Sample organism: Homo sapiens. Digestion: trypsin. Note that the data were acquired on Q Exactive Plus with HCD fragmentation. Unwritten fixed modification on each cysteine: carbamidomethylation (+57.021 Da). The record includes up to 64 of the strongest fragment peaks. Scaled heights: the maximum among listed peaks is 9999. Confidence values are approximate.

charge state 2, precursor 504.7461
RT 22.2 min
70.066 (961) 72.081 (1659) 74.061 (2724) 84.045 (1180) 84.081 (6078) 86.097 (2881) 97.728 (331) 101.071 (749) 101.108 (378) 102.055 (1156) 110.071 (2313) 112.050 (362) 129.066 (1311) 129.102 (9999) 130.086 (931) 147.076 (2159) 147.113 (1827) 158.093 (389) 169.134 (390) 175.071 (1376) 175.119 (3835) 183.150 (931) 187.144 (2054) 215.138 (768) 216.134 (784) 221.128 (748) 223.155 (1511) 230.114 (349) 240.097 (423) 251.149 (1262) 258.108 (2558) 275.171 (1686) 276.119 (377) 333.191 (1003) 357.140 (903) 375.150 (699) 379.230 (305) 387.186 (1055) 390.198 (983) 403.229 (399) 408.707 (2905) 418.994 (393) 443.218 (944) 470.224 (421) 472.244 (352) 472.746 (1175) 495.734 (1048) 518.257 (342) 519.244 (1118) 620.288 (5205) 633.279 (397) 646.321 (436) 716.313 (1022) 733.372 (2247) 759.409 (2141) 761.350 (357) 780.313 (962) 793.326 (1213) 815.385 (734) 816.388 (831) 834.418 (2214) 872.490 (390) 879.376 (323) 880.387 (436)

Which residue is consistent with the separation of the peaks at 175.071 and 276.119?
The gap amounts to 101.048; the matching residue is threonine (T) at residue mass 101.048.

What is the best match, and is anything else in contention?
{"SSTLTEDGAK": 0.99}

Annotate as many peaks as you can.
| m/z | ion |
|---|---|
| 74.061 | immonium T |
| 84.045 | immonium E-H2O |
| 84.081 | immonium K-NH3 |
| 86.097 | immonium L/I |
| 101.108 | immonium K |
| 102.055 | immonium E |
| 129.102 | y1-H2O |
| 130.086 | y1-NH3 |
| 147.076 | a2 |
| 147.113 | y1 |
| 175.071 | b2 |
| 258.108 | b3-H2O |
| 275.171 | y3 |
| 276.119 | b3 |
| 390.198 | y4 |
| 408.707 | y8-H2O++ |
| 472.244 | b5-H2O |
| 519.244 | y5 |
| 620.288 | y6 |
| 716.313 | b7-H2O |
| 733.372 | y7 |
| 834.418 | y8 |

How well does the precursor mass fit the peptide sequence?
The theoretical m/z is 504.7458, which gives an error of +0.5 ppm.

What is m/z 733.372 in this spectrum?
m/z 733.372 is labelled y7, which refers to the last 7 residues (LTEDGAK), charge 1+.

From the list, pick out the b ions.
b2 and b3.

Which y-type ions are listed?
y1, y3, y4, y5, y6, y7 and y8.